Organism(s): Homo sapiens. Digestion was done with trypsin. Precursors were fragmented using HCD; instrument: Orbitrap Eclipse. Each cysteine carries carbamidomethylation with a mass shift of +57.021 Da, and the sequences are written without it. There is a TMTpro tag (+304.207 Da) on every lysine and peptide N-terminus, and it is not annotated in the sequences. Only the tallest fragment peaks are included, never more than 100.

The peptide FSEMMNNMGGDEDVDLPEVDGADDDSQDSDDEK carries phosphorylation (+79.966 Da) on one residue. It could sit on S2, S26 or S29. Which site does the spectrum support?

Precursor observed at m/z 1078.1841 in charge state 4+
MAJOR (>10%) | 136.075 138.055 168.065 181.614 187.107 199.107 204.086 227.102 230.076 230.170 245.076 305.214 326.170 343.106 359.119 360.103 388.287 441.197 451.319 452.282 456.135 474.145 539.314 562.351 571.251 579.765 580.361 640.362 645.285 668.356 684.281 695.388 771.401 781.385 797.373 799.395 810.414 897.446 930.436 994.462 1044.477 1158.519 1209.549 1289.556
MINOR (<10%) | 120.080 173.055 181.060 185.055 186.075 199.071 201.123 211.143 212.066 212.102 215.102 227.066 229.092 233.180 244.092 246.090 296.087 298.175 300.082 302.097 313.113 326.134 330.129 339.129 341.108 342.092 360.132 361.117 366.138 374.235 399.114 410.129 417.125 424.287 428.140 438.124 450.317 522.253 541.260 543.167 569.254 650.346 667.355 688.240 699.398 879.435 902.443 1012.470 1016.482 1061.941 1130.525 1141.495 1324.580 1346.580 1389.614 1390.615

The evidence from y5 at 897.446 and y6 at 1012.470 fits S26 and not S29. Ion(s) b3 at 668.356, b4 at 799.395 and b5 at 930.436: match for S26, no match for S2. The position is S26, as in FSEMMNNMGGDEDVDLPEVDGADDDS(ph)QDSDDEK.

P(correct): 95%
Close rivals: FSEMMNNMGGDEDVDLPEVDGADDDSQDS(ph)DDEK (confidence 5%)
Ion assignments, assuming the first:
m/z 120.080: imm(F)
m/z 173.055: GD internal
m/z 187.107: DV-CO internal
m/z 199.107: PE-CO internal
m/z 211.143: LP internal
m/z 215.102: DV internal
m/z 227.066: DE-H2O internal
m/z 227.102: PE internal
m/z 229.092: NN internal
m/z 230.076: GGD internal
m/z 244.092: QD internal
m/z 245.076: DE internal
m/z 246.090: MN internal
m/z 302.097: GDE internal
m/z 305.214: cleaved tag
m/z 326.170: DLP internal
m/z 330.129: DVD internal
m/z 342.092: DED-H2O internal
m/z 359.119: GGDE internal
m/z 360.103: DED internal
m/z 360.132: MNN internal
m/z 361.117: MGGD internal
m/z 417.125: GDED internal
m/z 424.287: a1
m/z 441.197: PEVD internal
m/z 451.319: y1
m/z 452.282: b1
m/z 539.314: b2
m/z 562.351: y2-H2O
m/z 569.254: PEVDGA internal
m/z 580.361: y2
m/z 640.362: a3
m/z 650.346: b3-H2O
m/z 668.356: b3
m/z 695.388: y3
m/z 771.401: a4
m/z 781.385: b4-H2O
m/z 799.395: b4
m/z 810.414: y4
m/z 879.435: y5-H2O
m/z 897.446: y5
m/z 902.443: a5
m/z 930.436: b5
m/z 994.462: y6-H2O
m/z 1012.470: y6
m/z 1016.482: a6
m/z 1044.477: b6
m/z 1061.941: y17-H3PO4++
m/z 1130.525: a7
m/z 1141.495: b7-NH3
m/z 1158.519: b7
m/z 1209.549: y8-H3PO4
m/z 1289.556: b8
m/z 1324.580: y9-H3PO4
m/z 1346.580: b9